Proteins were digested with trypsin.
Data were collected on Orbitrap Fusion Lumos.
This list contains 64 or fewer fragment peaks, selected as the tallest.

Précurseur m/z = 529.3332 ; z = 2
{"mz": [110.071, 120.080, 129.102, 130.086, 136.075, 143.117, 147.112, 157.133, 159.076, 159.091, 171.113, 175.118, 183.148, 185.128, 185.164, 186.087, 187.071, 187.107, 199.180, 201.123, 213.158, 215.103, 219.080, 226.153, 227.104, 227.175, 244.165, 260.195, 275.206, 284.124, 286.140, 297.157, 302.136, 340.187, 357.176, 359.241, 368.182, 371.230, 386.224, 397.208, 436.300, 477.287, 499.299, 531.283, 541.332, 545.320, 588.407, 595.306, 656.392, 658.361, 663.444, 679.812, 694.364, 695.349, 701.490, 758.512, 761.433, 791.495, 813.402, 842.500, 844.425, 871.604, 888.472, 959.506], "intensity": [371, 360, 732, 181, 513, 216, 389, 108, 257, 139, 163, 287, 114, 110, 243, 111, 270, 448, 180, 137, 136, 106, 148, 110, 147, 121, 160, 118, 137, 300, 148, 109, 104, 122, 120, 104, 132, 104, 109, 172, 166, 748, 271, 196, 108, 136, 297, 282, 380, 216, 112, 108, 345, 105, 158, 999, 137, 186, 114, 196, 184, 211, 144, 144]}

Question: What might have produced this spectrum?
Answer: DAIGISLLKK 99%

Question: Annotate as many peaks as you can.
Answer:
129.102,y1-H2O
130.086,y1-NH3
147.112,y1
159.076,a2
187.071,b2
275.206,y2
357.176,b4
371.230,int IGIS
436.300,y8(2+)
588.407,y5
701.490,y6
758.512,y7